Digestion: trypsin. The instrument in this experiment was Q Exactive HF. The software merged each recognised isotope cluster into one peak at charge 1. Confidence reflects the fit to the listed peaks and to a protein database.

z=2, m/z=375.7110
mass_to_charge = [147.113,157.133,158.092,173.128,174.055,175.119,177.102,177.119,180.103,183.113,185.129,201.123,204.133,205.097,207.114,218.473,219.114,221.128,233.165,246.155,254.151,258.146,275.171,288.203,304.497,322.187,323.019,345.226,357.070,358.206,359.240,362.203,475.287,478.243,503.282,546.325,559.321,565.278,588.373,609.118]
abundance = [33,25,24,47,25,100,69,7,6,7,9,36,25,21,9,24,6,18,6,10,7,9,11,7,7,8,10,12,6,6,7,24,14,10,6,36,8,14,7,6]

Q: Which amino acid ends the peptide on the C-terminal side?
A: Lysine (K)

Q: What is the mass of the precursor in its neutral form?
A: Using (m/z − 1.00728) × 2, the mass is 749.407 Da.

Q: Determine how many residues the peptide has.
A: Length: 8 residues.

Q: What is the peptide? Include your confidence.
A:
1. GFAISAGK (99%)

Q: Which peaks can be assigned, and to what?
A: 147.113 (y1); 177.102 (a2); 204.133 (y2); 205.097 (b2); 258.146 (y3-NH3); 275.171 (y3); 362.203 (y4); 475.287 (y5); 546.325 (y6)

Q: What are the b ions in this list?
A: b2.